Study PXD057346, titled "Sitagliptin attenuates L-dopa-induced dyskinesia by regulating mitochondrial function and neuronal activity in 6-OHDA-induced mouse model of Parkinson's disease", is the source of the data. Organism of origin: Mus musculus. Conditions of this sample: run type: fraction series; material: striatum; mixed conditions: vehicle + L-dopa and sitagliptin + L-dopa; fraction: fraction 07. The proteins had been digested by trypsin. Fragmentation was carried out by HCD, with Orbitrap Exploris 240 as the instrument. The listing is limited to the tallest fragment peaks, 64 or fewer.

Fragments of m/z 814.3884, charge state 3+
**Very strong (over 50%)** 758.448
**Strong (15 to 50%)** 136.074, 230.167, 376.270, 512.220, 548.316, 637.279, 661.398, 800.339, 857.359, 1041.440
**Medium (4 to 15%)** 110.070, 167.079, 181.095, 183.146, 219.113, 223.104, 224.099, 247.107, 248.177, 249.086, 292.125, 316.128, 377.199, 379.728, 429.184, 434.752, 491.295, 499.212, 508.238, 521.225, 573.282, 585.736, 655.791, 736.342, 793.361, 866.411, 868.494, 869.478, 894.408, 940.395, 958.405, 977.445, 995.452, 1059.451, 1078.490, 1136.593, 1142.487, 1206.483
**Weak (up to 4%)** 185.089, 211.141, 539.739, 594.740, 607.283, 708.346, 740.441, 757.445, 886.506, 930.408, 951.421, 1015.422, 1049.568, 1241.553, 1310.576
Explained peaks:
imm Y: 136.074
int(PL-CO): 183.146
int(PL): 211.141
int(M[+15.9949]V-CO): 219.113
tag ion: 230.167
int(M[+15.9949]V): 247.107
int(TM[+15.9949]): 249.086
int(YQ): 292.125
y1: 376.270
b1: 377.199
y5++: 379.728
y6-H2O++: 434.752
y2: 491.295
b2: 508.238
y3: 548.316
b3-CH4SO: 573.282
b3: 637.279
y4: 661.398
b4-CH4SO: 736.342
y5-H2O: 740.441
y5: 758.448
b5-CH4SO: 793.361
b4: 800.339
b5: 857.359
y6-H2O: 868.494
y6-NH3: 869.478
y6: 886.506
b6-CH4SO: 894.408
a6: 930.408
b6-H2O: 940.395
b6: 958.405
b7-CH4SO: 995.452
b7-H2O: 1041.440
y7: 1049.568
b7: 1059.451
y8: 1136.593
b8-CH4SO: 1142.487
b8: 1206.483
b9-CH4SO: 1241.553
Peptide call: [+229.1629]-M[+15.9949]MEYGTTM[+15.9949]VSYQPLGDK[+229.1629] (highly likely, 85%) or [+229.1629]-MM[+15.9949]EYGTTM[+15.9949]VSYQPLGDK[+229.1629] (less likely, 10%)
Chemical formula: C100[13C]8H171N21[15N]2O34S3
Error: -12.1 ppm
Backbone bonds with an ion: 16 of 16
Order taken from the database: none